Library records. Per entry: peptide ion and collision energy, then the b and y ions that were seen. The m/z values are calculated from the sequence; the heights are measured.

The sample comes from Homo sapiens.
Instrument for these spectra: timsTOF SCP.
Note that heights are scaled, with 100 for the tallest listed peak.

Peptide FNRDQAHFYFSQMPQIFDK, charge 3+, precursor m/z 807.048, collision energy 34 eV
409.21	41	y3
435.20	100	b7^2
508.74	65	b8^2
522.29	37	y4
533.25	42	b4
547.27	68	y9^2
590.27	72	b9^2
663.80	47	b10^2
732.34	60	b6
747.40	42	y6
771.35	48	b12^2
869.40	50	b7
878.44	34	y7

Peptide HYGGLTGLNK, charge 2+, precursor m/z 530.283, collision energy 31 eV
261.16	45	y2
301.13	100	b2
358.15	15	b3
374.24	13	y3
415.17	14	b4
431.26	26	y4
528.26	13	b5
532.31	19	y5
629.30	17	b6
645.39	18	y6
686.33	39	b7
702.41	11	y7
759.44	19	y8
799.41	17	b8
913.45	16	b9
922.50	59	y9

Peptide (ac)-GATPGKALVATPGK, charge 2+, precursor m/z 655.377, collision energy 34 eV
301.19	100	y3
402.23	86	y4
473.27	36	y5
554.29	36	b6
572.34	24	y6
625.33	26	b7
685.42	28	y7
738.41	36	b8
756.46	30	y8
837.48	20	b9
1009.57	32	b11

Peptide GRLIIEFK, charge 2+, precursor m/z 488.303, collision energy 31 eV
214.13	13	b2
294.18	45	y2
327.21	22	b3
423.22	20	y3
440.30	38	b4
536.31	24	y4
553.38	63	b5
649.39	9	y5
682.42	100	b6
762.48	21	y6
829.49	17	b7
918.58	10	y7

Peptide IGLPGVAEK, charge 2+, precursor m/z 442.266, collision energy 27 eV
276.16	23	y2
347.19	26	y3
446.26	36	y4
503.28	19	y5
600.34	100	y6
713.42	11	y7
770.44	35	y8

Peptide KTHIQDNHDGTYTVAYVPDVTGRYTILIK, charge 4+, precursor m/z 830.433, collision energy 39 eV
367.21	50	b3
480.29	86	b4
487.74	68	b8^2
545.26	49	b9^2
582.36	63	y10^2
624.29	97	b11^2
688.40	100	y12^2
705.82	40	b12^2
723.38	61	b6
756.35	20	b13^2
805.88	51	b14^2
819.47	52	y14^2
841.40	33	b15^2
854.99	28	y15^2
904.52	49	y16^2
955.04	60	y17^2
972.47	41	b17^2
1036.57	32	y18^2
1087.10	35	y19^2
1298.67	25	y23^2

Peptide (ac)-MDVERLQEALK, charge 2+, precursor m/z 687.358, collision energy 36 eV
260.20	100	y2
289.09	85	b2
331.23	46	y3
388.15	63	b3
460.28	51	y4
517.20	36	b4
588.34	27	y5
673.30	36	b5
701.42	39	y6
786.38	59	b6
857.52	55	y7
914.44	33	b7
986.56	33	y8
1043.48	44	b8
1114.52	38	b9
1200.66	27	y10
1227.60	30	b10

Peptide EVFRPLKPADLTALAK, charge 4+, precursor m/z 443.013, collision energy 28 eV
218.15	68	y2
331.23	62	y3
402.27	70	y4
503.32	100	y5
616.40	47	y6
619.38	25	y12^2
697.43	47	y13^2
742.42	27	b6
870.52	73	b7

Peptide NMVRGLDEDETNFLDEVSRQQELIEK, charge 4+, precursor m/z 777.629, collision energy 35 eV
246.09	68	b2
345.16	35	b3
458.22	11	b8^2
515.73	100	b9^2
522.30	57	y8^2
565.81	47	y9^2
580.26	28	b10^2
615.35	20	y10^2
630.78	72	b11^2
631.37	32	y5
671.37	26	b6
687.80	50	b12^2
737.38	65	y12^2
761.34	34	b13^2
786.39	28	b7
793.92	75	y13^2
867.46	32	y14^2
887.48	48	y7
915.44	13	b8
924.48	48	y15^2
975.00	48	y16^2
1030.46	42	b9
1039.52	36	y17^2
1130.62	22	y9
1159.50	5	b10
1374.60	39	b12

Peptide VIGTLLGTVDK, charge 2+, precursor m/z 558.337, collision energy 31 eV
262.14	40	y2
361.21	42	y3
371.23	65	b4
462.26	50	y4
484.31	77	b5
519.28	73	y5
597.40	31	b6
632.36	100	y6
745.45	70	y7
755.47	48	b8
846.49	37	y8
903.51	98	y9
1016.60	58	y10

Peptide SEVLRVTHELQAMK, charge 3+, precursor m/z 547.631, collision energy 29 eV
278.15	34	y2
316.15	39	b3
342.71	57	b6^2
349.19	35	y3
428.72	67	y7^2
461.76	47	b8^2
477.25	23	y4
526.28	56	b9^2
582.82	45	b10^2
585.34	24	b5
590.33	20	y5
606.83	65	y10^2
646.85	100	b11^2
663.37	79	y11^2
682.37	81	b12^2
684.40	32	b6
712.91	54	y12^2
719.38	37	y6
747.89	44	b13^2
777.43	44	y13^2
785.45	34	b7
922.51	16	b8
957.48	20	y8
1056.55	4	y9

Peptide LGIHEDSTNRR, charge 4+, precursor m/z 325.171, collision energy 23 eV
317.17	100	y5^2
331.22	13	y2
374.69	76	y6^2
439.21	57	y7^2
445.26	34	y3
507.74	51	y8^2
546.31	38	y4
633.34	27	y5
665.33	54	b6
748.37	17	y6

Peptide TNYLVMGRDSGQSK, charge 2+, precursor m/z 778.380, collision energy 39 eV
379.16	87	b3
492.25	67	b4
506.26	61	y5
591.31	62	b5
621.28	30	y6
779.38	59	b7
834.41	67	y8
965.45	35	y9
1064.52	100	y10
1177.60	48	y11
1322.62	18	b12